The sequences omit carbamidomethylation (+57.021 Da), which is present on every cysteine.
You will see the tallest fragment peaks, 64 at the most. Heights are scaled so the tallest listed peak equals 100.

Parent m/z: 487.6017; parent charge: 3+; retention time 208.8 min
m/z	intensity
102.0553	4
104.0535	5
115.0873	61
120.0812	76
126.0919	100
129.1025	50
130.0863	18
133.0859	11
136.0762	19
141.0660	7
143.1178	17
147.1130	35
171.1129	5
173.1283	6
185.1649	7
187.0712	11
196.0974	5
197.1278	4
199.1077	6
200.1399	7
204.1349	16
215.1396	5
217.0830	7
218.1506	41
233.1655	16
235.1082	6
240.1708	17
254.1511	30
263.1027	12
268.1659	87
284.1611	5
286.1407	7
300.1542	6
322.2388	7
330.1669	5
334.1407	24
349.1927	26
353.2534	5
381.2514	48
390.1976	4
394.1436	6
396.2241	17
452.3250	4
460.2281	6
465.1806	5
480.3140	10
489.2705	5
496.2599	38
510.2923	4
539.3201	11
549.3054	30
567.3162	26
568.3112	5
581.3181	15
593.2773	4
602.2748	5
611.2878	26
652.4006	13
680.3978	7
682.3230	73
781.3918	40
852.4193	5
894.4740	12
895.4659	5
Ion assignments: 147.1130 y1 | 218.1506 y2 | 349.1927 y3 | 496.2599 y4 | 611.2878 y5 | 682.3230 y6 | 781.3918 y7 | 894.4740 y8 | 581.3181 y10^2 | 187.0712 b2 | 300.1542 b3 | 567.3162 b5 | 284.1611 b5^2 | 680.3978 b6 | 129.1025 y1-H2O | 130.0863 y1-NH3 | 200.1399 y2-H2O | 593.2773 y5-H2O | 549.3054 b5-H2O | 102.0553 a1 | 539.3201 a5 | 652.4006 a6 | 171.1129 GI internal | 235.1082 DF-CO internal | 240.1708 PK[Acetyl]-CO internal | 263.1027 DF internal | 268.1659 PK[Acetyl] internal | 286.1407 VAD internal | 334.1407 ADF internal | 381.2514 IPK[Acetyl] internal | 394.1436 DFM internal | 465.1806 ADFM internal | 104.0535 M immonium | 120.0812 F immonium | 126.0919 K(ac)-NH3 immonium | 143.1178 K(ac) immonium
Candidate peptides:
1. EGIPK[Acetyl]LVADFMAK [65%]
2. [Acetyl]-EGIPKLVADFMAK [35%]
The doubt is over which residue is modified.
Protein match: All-trans-retinol dehydrogenase [NAD(+)] ADH1B (ADH1B, P00325)
Residues: 327-339
Neutral mass: 1459.783 Da

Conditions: Sample from Homo sapiens. Experimental condition: method: Q Exactive, LC-MS/MS. Proteins were proteolysed with trypsin. Method used for fragmentation: HCD.